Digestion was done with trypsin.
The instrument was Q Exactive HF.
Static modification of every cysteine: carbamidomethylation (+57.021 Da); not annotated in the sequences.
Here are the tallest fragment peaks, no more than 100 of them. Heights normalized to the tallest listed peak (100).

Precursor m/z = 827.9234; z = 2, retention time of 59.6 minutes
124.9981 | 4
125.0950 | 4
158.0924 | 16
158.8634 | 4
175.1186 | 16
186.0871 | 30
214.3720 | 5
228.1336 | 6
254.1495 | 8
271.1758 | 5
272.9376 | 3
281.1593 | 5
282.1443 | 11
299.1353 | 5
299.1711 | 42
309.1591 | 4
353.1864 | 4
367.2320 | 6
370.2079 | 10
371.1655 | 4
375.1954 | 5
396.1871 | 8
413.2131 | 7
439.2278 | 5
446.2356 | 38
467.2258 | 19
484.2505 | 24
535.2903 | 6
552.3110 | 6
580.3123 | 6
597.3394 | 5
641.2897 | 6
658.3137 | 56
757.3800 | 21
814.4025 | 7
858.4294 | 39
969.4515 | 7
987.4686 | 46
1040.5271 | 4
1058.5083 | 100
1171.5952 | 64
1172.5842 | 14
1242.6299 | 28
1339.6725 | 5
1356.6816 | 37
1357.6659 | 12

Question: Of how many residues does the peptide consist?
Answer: 16 residues in total.

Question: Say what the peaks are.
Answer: 158.0924 a2 | 175.1186 y1 | 186.0871 b2 | 228.1336 internal LN | 271.1758 a3 | 281.1593 b3-H2O | 282.1443 b3-NH3 | 299.1711 b3 | 370.2079 internal ALNA | 375.1954 y3 | 396.1871 b4-NH3 | 413.2131 b4 | 446.2356 y4 | 467.2258 b5-NH3 | 484.2505 b5 | 580.3123 b6-NH3 | 597.3394 b6 | 641.2897 y6-NH3 | 658.3137 y6 | 757.3800 y7 | 858.4294 y8 | 987.4686 y9 | 1058.5083 y10 | 1171.5952 y11 | 1242.6299 y12 | 1356.6816 y13

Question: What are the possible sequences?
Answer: NALNALAETVPDAAER [99%]

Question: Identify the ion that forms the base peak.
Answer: What appears at m/z 1058.5083 is y10, namely the last 10 residues (AETVPDAAER), charge 1+.

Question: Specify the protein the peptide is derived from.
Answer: UTP--glucose-1-phosphate uridylyltransferase (ASPBRDRAFT_59659, A0A1L9U4G0), residues 50 to 65.